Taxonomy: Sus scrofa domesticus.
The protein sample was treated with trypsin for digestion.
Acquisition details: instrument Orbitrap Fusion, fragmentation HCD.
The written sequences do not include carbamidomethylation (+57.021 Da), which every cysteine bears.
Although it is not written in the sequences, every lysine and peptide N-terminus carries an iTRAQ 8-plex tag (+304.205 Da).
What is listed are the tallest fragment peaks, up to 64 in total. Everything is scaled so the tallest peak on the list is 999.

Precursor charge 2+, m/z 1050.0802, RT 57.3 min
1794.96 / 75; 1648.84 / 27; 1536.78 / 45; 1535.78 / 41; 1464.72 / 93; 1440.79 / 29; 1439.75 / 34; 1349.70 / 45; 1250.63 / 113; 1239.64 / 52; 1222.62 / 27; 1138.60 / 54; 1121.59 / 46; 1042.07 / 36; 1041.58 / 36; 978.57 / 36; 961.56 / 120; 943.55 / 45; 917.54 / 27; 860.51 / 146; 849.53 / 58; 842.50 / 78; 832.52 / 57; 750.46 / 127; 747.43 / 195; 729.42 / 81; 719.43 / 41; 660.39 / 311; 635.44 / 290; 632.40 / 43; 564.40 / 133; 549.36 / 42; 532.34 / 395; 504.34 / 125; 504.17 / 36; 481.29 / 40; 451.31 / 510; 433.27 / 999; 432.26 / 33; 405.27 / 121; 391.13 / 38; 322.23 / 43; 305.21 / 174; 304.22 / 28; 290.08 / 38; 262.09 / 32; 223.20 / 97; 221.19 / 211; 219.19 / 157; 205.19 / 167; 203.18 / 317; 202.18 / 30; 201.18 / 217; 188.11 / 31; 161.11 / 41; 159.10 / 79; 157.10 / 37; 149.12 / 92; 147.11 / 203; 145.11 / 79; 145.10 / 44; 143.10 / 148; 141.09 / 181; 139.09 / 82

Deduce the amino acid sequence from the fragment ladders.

The precursor sits at m/z 1050.0802 with charge 2+, so the neutral mass is 2098.146 Da.

Reading from the C-terminal end, the y series starts at water plus a proton (19.018):
y1 451.31: +432.29 = K(+304.21)
y2 564.40: +113.09 = L/I
y3 635.44: +71.04 = A
y4 750.46: +115.02 = D
y5 849.53: +99.07 = V
y6 978.57: +129.04 = E
y7 1138.60: +160.03 = C(+57.02)
y8 1239.64: +101.04 = T
Mass difference, last y ion to MH+: 859.51 = an unread stretch

Take a proton (1.007) as the start and read the b series from the N-terminus:
b1 433.27: +432.26 = Q with the terminal +304.21
b2 532.34: +99.07 = V
b3 660.39: +128.05 = Q
b4 747.43: +87.04 = S
b5 860.51: +113.08 = L/I
b6 961.56: +101.05 = T
b7 1121.59: +160.03 = C(+57.02)
b8 1250.63: +129.04 = E
b9 1349.70: +99.07 = V
b10 1464.72: +115.02 = D
b11 1535.78: +71.06 = A
End of the b ladder to MH+ - H2O: 545.36 = an unread stretch

Match: QVQSLTCEVDALK, calculated mass 2098.155 Da. The ladders do not distinguish L from I.

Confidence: 99%
Fragment matches: int(TC) at 262.09; int(CE) at 290.08; int(TCE) at 391.13; a1 at 405.27; b1 at 433.27; y1 at 451.31; int(CEVD) at 504.17; a2 at 504.34; b2 at 532.34; y2 at 564.40; a3 at 632.40; y3 at 635.44; b3 at 660.39; a4 at 719.43; b4-H2O at 729.42; b4 at 747.43; y4 at 750.46; a5 at 832.52; b5-H2O at 842.50; y5 at 849.53; b5 at 860.51; b6-H2O at 943.55; b6 at 961.56; y6 at 978.57; b7 at 1121.59; y7 at 1138.60; y8-NH3 at 1222.62; y8 at 1239.64; b8 at 1250.63; b9 at 1349.70; b10 at 1464.72; b11 at 1535.78; b11+i at 1536.78; b12 at 1648.84